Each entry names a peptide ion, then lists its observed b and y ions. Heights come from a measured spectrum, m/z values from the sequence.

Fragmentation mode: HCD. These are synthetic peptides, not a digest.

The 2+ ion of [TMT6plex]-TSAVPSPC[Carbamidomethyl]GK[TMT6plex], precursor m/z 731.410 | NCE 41
331.218 : 15% "b1"
376.276 : 15% "y1"
418.250 : 33% "b2"
433.297 : 16% "y2"
489.287 : 100% "b3"
588.355 : 58% "b4"
593.328 : 8% "y3"
685.408 : 2% "b5"
690.381 : 66% "y4"
772.440 : 8% "b6"
777.413 : 18% "y5"
874.465 : 96% "y6"
973.534 : 7% "y7"
1044.571 : 3% "y8"
1086.545 : 1% "b9"
1131.603 : 5% "y9"

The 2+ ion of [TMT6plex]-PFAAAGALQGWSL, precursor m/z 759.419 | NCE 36
132.102 : 3% "y1"
219.134 : 14% "y2"
405.213 : 2% "y3"
474.291 : 8% "b2"
545.328 : 18% "b3"
616.366 : 26% "b4"
687.403 : 21% "b5"
744.424 : 50% "b6"
815.461 : 100% "b7"
928.545 : 36% "b8"
1056.604 : 17% "b9"
1113.625 : 23% "b10"

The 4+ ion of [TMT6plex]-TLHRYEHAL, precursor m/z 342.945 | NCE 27
132.102 : 23% "y1"
203.139 : 8% "y2"
291.184 : 1% "b3(2+)"
309.159 : 3% "y7(3+)"
331.218 : 33% "b1"
340.198 : 1% "y3"
343.861 : 9% "b6(3+)"
369.235 : 10% "b4(2+)"
389.547 : 45% "b7(3+)"
394.706 : 6% "y6(2+)"
413.226 : 5% "b8(3+)"
444.302 : 9% "b2"
450.766 : 5% "b5(2+)"
463.236 : 16% "y7(2+)"
515.288 : 100% "b6(2+)"
519.778 : 1% "y8(2+)"
581.361 : 2% "b3"
583.817 : 41% "b7(2+)"

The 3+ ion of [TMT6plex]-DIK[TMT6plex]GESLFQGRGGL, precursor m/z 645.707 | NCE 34
132.102 : 27% "y1"
189.123 : 12% "y2"
246.145 : 18% "y3"
345.197 : 100% "b1"
408.273 : 33% "b3(2+)"
436.784 : 15% "b4(2+)"
458.281 : 27% "b2"
459.267 : 15% "y5"
501.305 : 76% "b5(2+)"
544.821 : 61% "b6(2+)"
601.363 : 91% "b7(2+)"
674.897 : 79% "b8(2+)"
734.394 : 36% "y7"
738.927 : 42% "b9(2+)"
739.420 : 64% "y12(2+)"
767.438 : 24% "b10(2+)"
795.962 : 85% "y13(2+)"
847.478 : 15% "y8"
934.510 : 39% "y9"
1120.575 : 27% "y11"

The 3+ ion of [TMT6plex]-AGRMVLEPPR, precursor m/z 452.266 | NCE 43
175.119 : 87% "y1"
185.116 : 1% "y3(2+)"
257.669 : 34% "b3(2+)"
272.172 : 15% "y2"
301.207 : 10% "b1"
323.189 : 10% "b4(2+)"
358.229 : 12% "b2"
369.224 : 100% "y3"
372.723 : 28% "b5(2+)"
429.265 : 32% "b6(2+)"
493.786 : 50% "b7(2+)"
527.795 : 2% "y9(2+)"
542.313 : 6% "b8(2+)"
611.351 : 20% "y5"
710.420 : 9% "y6"
744.439 : 2% "b5"
841.460 : 7% "y7"
857.523 : 1% "b6"

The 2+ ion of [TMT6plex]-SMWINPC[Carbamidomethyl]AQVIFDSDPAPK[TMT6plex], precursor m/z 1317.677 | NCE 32
317.202 : 4% "b1"
376.276 : 3% "y1"
448.243 : 8% "b2"
473.328 : 57% "y2"
544.366 : 3% "y3"
634.322 : 23% "b3"
641.418 : 100% "y4"
747.406 : 24% "b4"
756.445 : 3% "y5"
843.477 : 12% "y6"
861.449 : 36% "b5"
958.504 : 6% "y7"
1105.573 : 7% "y8"
1118.532 : 2% "b7"
1189.570 : 3% "b8"
1218.657 : 5% "y9"
1416.697 : 4% "b10"
1529.781 : 4% "b11"
1773.904 : 3% "y14"

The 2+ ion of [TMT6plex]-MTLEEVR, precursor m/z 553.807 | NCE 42
175.119 : 70% "y1"
274.187 : 100% "y2"
361.211 : 22% "b1"
403.230 : 15% "y3"
462.258 : 32% "b2"
532.273 : 4% "y4"
575.342 : 31% "b3"
645.357 : 6% "y5"
704.385 : 52% "b4"
746.404 : 12% "y6"
833.428 : 36% "b5"

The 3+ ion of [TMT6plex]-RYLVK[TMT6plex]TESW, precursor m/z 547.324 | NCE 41
193.639 : 36% "b1(2+)"
205.097 : 100% "y1"
275.171 : 19% "b2(2+)"
292.129 : 69% "y2"
331.713 : 24% "b3(2+)"
381.247 : 16% "b4(2+)"
386.271 : 64% "b1"
549.335 : 16% "b2"
559.876 : 23% "b5(2+)"
610.400 : 17% "b6(2+)"
662.419 : 34% "b3"
674.921 : 41% "b7(2+)"
718.437 : 11% "b8(2+)"
761.487 : 74% "b4"
879.477 : 24% "y5"
978.546 : 9% "y6"
1091.630 : 7% "y7"
1254.693 : 14% "y8"

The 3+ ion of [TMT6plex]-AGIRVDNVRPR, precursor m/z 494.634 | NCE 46
175.119 : 100% "y1"
272.172 : 25% "y2"
301.207 : 16% "b1"
314.211 : 13% "b4(2+)"
321.196 : 8% "y5(2+)"
358.229 : 40% "b2"
421.258 : 34% "b6(2+)"
471.313 : 17% "b3"
478.280 : 24% "b7(2+)"
527.814 : 5% "b8(2+)"
641.384 : 6% "y5"
756.411 : 3% "y6"
855.480 : 4% "y7"
955.552 : 4% "b7"
1011.581 : 6% "y8"

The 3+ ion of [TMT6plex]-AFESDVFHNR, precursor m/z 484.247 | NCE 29
175.119 : 12% "y1"
213.614 : 23% "y3(2+)"
287.148 : 29% "y4(2+)"
289.162 : 22% "y2"
301.207 : 5% "b1"
336.682 : 20% "y5(2+)"
394.196 : 2% "y6(2+)"
426.221 : 52% "y3"
437.712 : 8% "y7(2+)"
448.276 : 22% "b2"
573.289 : 74% "y4"
577.318 : 27% "b3"
664.350 : 9% "b4"
672.358 : 12% "y5"
779.377 : 100% "b5"
787.385 : 10% "y6"
874.417 : 6% "y7"
878.446 : 26% "b6"
1025.514 : 9% "b7"

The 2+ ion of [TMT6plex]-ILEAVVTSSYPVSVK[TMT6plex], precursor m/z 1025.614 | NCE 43
343.254 : 100% "b1"
376.276 : 76% "y1"
456.338 : 51% "b2"
475.344 : 23% "y2"
562.376 : 45% "y3"
585.381 : 97% "b3"
656.418 : 85% "b4"
661.445 : 3% "y4"
755.486 : 53% "b5"
758.497 : 38% "y5"
854.555 : 19% "b6"
921.561 : 5% "y6"
955.603 : 6% "b7"
1008.593 : 2% "y7"
1042.635 : 1% "b8"
1095.625 : 2% "y8"
1196.672 : 3% "y9"
1295.741 : 1% "y10"

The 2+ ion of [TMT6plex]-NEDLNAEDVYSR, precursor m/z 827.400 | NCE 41
175.119 : 53% "y1"
262.151 : 15% "y2"
344.213 : 28% "b1"
425.214 : 14% "y3"
473.256 : 22% "b2"
524.283 : 97% "y4"
588.283 : 100% "b3"
639.310 : 20% "y5"
701.367 : 30% "b4"
768.352 : 5% "y6"
815.410 : 37% "b5"
839.389 : 9% "y7"
886.447 : 12% "b6"
953.432 : 7% "y8"
1015.489 : 7% "b7"
1066.516 : 31% "y9"
1130.516 : 39% "b8"
1181.543 : 7% "y10"
1229.585 : 3% "b9"
1310.586 : 3% "y11"

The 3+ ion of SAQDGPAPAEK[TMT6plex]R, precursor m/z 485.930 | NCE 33
159.076 : 11% "b2"
175.119 : 7% "y1"
266.692 : 8% "y2(2+)"
287.135 : 2% "b3"
415.258 : 43% "y5(2+)"
450.777 : 10% "y6(2+)"
499.303 : 23% "y7(2+)"
527.814 : 100% "y8(2+)"
585.327 : 44% "y9(2+)"
641.335 : 17% "b11(2+)"
649.357 : 17% "y10(2+)"
829.509 : 3% "y5"